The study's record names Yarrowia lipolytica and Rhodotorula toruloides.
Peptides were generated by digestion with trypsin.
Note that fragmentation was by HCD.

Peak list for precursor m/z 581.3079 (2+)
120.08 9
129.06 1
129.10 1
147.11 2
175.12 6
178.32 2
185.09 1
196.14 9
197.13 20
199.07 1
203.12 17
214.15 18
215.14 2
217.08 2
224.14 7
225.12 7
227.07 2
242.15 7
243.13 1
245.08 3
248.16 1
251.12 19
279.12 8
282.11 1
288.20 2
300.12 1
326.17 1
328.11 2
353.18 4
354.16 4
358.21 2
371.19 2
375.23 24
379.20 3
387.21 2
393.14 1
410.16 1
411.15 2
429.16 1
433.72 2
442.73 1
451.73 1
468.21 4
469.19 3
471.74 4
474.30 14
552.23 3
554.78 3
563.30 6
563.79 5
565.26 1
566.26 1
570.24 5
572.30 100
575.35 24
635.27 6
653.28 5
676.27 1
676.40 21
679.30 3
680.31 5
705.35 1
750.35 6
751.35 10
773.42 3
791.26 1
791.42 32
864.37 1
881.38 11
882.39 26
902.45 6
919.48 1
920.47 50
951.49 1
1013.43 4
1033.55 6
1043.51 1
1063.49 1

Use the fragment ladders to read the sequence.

A precursor at m/z 581.3079 with charge 2+ means a neutral mass of 1160.601 Da.

y series, C-terminal residue first, counted from water plus a proton (19.018):
y1 175.12: +156.10 = R
y2 288.20: +113.08 = L/I
y3 375.23: +87.03 = S
y4 474.30: +99.07 = V
y5 575.35: +101.05 = T
y6 676.40: +101.05 = T
y7 791.42: +115.02 = D
y8 920.47: +129.05 = E
y9 1033.55: +113.08 = L/I
Delta mass, final y ion to intact peptide (MH+): 128.06 = Q

From a start of one proton (1.007), the b ions read from the N-terminal end:
b2 242.15: +241.14 = tentatively L/I + Q, order unknown
b3 371.19: +129.04 = E

The matched peptide is QLEDTTVSLR, calculated mass 1160.604 Da. These steps cannot tell L from I.

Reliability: 0.99
Fragment ions:
175.12	y1
288.20	y2
375.23	y3
474.30	y4
575.35	y5
676.40	y6
791.42	y7
920.47	y8
1033.55	y9
242.15	b2
371.19	b3
358.21	y3-NH3
773.42	y7-H2O
387.21	y7-H2O^2+
902.45	y8-H2O
451.73	y8-H2O^2+
224.14	b2-H2O
225.12	b2-NH3
353.18	b3-H2O
354.16	b3-NH3
468.21	b4-H2O
469.19	b4-NH3
570.24	b5-NH3
214.15	a2
572.30	p-H2O^2+
215.14	LE-CO internal
217.08	DT internal
227.07	ED-H2O internal
243.13	LE internal
245.08	ED internal
Probable co-eluting peptide: FMMANGEMTK, 2+, precursor 580.25. Ions: y1 147.11, y2 248.16, b2 279.12, y3 379.20, b3 410.16, y5 565.26, y6 679.30, y7 750.35, y8 881.38